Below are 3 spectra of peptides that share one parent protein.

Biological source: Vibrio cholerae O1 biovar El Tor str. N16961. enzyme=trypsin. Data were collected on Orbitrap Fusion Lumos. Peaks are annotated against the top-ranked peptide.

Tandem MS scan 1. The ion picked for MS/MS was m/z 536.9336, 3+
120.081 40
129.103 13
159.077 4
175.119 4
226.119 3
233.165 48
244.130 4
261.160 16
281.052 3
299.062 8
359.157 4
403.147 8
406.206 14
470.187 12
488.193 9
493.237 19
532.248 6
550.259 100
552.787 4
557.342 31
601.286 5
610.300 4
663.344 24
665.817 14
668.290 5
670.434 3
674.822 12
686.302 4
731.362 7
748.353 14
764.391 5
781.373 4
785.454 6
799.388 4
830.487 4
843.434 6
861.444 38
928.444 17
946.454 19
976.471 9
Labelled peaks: 175.119: y(1) +R | 406.206: y(4) +GSS | 493.237: y(5) +S | 550.259: y(6) +G | 663.344: y(7) +I | 764.391: y(8) +T | 861.444: y(9) +P | 976.471: y(10) +D | 552.787: y(11)++ +K | 610.300: y(12)++ +D | 674.822: y(13)++ +E | 731.362: y(14)++ +L | 261.160: b(2) +FL | 748.353: b(6) | 946.454: b(8) +PT | 532.248: y(6)-H2O | 843.434: y(9)-H2O | 928.444: b(8)-H2O | 665.817: b(13)-NH3++ | 233.165: a(2) | 244.130: int(DK) | 359.157: int(DKD) | 120.081: imm(F)
Rank 1: FLEDKDPTIGSGSSR [very high, 99%]

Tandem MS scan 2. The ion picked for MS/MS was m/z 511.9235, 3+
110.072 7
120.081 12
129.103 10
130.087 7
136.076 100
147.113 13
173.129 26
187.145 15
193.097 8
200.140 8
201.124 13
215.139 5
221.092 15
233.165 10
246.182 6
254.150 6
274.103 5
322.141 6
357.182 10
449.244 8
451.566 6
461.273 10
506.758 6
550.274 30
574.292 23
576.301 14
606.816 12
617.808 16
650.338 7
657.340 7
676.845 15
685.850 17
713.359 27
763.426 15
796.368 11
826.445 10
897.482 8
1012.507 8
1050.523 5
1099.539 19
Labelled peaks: 147.113: y(1) +K | 246.182: y(2) +V | 461.273: y(4) +SQ | 576.301: y(5) +D | 713.359: y(6) +H | 357.182: y(6)++ | 826.445: y(7) +L | 897.482: y(8) +A | 449.244: y(8)++ | 1012.507: y(9) +D | 506.758: y(9)++ | 1099.539: y(10) +S | 550.274: y(10)++ | 606.816: y(11)++ +L | 657.340: y(12)++ +T | 685.850: y(13)++ +G | 221.092: b(2) +YG | 322.141: b(3) +T | 129.103: y(1)-H2O | 130.087: y(1)-NH3 | 676.845: y(13)-H2O++ | 193.097: a(2) | 173.129: int(LS-CO) | 187.145: int(TL-CO) | 201.124: int(LS) | 215.139: int(TL) | 274.103: int(SDA) | 110.072: imm(H) | 136.076: imm(Y)
Rank 1: YGTLSDALHDSQVK [very high, 99%]

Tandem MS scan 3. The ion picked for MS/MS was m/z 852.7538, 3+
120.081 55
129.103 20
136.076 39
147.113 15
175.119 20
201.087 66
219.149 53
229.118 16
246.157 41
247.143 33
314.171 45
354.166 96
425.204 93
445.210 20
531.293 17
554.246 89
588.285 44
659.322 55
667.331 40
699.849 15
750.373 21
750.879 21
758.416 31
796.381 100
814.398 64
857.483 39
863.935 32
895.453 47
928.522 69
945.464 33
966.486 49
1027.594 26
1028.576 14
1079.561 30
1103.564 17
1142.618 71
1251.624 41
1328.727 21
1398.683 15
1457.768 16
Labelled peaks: 175.119: y(1) +R | 588.285: y(6) | 659.322: y(7) +A | 796.381: y(8) +H | 895.453: y(9) +V | 966.486: y(10) +A | 1079.561: y(11) +L | 1251.624: y(13) +GD | 1398.683: y(14) +F | 699.849: y(14)++ | 750.373: y(15)++ +T | 814.398: y(17)++ +GA | 863.935: y(18)++ +V | 945.464: y(19)++ +Y | 354.166: b(3) +[-17.0265]-QEL | 425.204: b(4) +A | 554.246: b(5) +E | 667.331: b(6) +L | 201.087: int(AE) | 229.118: int(DL) | 314.171: int(ELA) | 120.081: imm(F) | 136.076: imm(Y) | 750.879: y(15)++ isotope
Rank 1: [-17.0265]-QELAELYVGATFGDLAVHAGGGQNR [very high, 99%]
Probable second peptide in the scan: FVESVDVAVNLGIDAR (2+, m/z 852.45): 246.157: y(2) | 247.143: b(2) | 531.293: y(5) | 758.416: y(7) | 857.483: y(8) | 928.522: y(9) | 1027.594: y(10) | 1142.618: y(11) | 1457.768: y(14)

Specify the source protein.
Porin, putative (VC_1854, Q9KQZ3).

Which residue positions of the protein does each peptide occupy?
FLEDKDPTIGSGSSR (66-80), YGTLSDALHDSQVK (153-166), QELAELYVGATFGDLAVHAGGGQNR (189-213).

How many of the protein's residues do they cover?
That is 54 of 368 residues, so 15%.